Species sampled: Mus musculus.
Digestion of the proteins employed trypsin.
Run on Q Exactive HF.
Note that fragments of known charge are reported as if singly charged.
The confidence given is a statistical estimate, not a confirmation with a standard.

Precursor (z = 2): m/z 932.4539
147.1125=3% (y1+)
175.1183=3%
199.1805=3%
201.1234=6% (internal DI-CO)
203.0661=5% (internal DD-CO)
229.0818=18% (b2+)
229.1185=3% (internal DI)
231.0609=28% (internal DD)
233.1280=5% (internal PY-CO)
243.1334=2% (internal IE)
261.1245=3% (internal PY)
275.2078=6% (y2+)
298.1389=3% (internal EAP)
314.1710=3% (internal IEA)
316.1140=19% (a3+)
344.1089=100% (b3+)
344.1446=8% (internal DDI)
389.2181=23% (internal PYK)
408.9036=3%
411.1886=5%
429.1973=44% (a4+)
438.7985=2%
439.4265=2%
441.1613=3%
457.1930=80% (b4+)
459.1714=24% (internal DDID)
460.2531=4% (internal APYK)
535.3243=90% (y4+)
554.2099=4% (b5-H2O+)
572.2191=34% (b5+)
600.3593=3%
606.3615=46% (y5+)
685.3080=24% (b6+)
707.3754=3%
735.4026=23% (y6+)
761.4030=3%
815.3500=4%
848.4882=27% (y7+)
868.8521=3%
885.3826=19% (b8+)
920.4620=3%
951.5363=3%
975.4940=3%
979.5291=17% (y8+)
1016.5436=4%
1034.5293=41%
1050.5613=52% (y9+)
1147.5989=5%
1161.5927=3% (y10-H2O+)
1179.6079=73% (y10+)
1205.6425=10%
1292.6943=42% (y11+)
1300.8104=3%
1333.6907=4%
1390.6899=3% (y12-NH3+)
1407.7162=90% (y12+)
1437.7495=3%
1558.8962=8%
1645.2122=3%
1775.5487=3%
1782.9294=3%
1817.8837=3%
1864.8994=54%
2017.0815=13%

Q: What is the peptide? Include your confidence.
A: (+42.01)-ADDIDIEAMLEAPYKK - high

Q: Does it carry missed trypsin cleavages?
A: After K15; 1 in total.